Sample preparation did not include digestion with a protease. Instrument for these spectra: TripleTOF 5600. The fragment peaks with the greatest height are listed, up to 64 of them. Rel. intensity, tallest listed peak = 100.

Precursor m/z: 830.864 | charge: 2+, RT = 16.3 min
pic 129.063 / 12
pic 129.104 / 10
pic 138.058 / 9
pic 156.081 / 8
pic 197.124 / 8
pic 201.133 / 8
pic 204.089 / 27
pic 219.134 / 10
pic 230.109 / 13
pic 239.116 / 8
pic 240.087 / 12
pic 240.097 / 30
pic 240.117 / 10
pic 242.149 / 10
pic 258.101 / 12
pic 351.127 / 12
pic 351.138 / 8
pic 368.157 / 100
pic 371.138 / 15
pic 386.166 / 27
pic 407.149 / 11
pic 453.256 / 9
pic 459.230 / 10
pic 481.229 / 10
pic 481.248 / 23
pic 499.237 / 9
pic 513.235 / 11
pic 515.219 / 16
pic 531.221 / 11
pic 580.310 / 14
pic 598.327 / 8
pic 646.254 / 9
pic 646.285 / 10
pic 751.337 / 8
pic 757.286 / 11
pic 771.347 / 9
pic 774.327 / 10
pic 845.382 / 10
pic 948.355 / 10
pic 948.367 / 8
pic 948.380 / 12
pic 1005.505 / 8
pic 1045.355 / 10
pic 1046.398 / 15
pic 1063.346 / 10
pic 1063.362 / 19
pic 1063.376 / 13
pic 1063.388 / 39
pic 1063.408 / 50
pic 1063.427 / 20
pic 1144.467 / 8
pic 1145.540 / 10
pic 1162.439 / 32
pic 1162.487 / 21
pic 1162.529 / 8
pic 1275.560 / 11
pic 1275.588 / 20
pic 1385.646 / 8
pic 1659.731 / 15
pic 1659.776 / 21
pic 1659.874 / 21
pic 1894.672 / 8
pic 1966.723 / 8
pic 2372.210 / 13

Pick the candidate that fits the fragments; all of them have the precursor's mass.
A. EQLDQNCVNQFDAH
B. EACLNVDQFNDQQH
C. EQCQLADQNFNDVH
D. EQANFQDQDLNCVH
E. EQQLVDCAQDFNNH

E, namely EQQLVDCAQDFNNH. b and y ions that find a matching peak: 2 for A, 2 for B, 2 for C, 2 for D and 13 for E.

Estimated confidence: 99%
Matched peaks:
  156.081 y1
  230.109 a2
  240.097 b2-H2O
  242.149 internal QL
  258.101 b2
  368.157 b3-H2O
  386.166 b3
  481.248 b4-H2O
  499.237 b4
  531.221 y4
  580.310 b5-H2O
  598.327 b5
  646.254 y5
  757.286 y6-NH3
  774.327 y6
  845.382 y7
  948.367 y8
  1045.355 y9-H2O
  1046.398 y9-NH3
  1063.388 y9
  1144.467 y10-H2O
  1162.439 y10
  1275.560 y11